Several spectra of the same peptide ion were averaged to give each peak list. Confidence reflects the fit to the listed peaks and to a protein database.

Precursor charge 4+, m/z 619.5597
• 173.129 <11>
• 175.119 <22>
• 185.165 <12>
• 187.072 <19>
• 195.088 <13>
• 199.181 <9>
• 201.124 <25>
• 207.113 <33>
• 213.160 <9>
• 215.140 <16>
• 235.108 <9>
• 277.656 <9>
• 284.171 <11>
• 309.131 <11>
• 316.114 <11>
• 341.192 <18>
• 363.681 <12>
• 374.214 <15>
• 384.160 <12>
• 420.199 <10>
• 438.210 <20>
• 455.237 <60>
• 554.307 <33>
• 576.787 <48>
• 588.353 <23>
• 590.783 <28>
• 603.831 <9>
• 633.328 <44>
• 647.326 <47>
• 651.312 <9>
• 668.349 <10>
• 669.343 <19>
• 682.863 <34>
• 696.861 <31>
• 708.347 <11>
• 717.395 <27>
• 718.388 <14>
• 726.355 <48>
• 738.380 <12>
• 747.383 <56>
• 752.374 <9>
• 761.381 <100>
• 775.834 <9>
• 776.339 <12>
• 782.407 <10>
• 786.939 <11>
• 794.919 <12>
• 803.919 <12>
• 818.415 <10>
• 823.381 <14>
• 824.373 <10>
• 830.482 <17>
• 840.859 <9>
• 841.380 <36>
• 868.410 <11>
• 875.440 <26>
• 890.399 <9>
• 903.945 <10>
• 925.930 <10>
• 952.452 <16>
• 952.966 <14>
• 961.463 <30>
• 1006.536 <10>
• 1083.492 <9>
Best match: GEELFTGVVPILVELDGDVNGHK with a potassium ion in place of a proton (+37.956 Da); the site is not settled [90%]
Fragment assignments: 455.237 is y4; 726.355 is y7; 841.380 is y8; 554.307 is y5; 438.210 is y4-NH3; 187.072 is b2; 341.192 is y3; 823.381 is y8-H2O; 363.681 is y7²⁺; 708.347 is y7-H2O; 309.131 is int(NGH); 284.171 is y2; 824.373 is y8-H2O M+1; 277.656 is y5²⁺

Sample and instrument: Organism(s): Escherichia coli. The fragments were produced by HCD.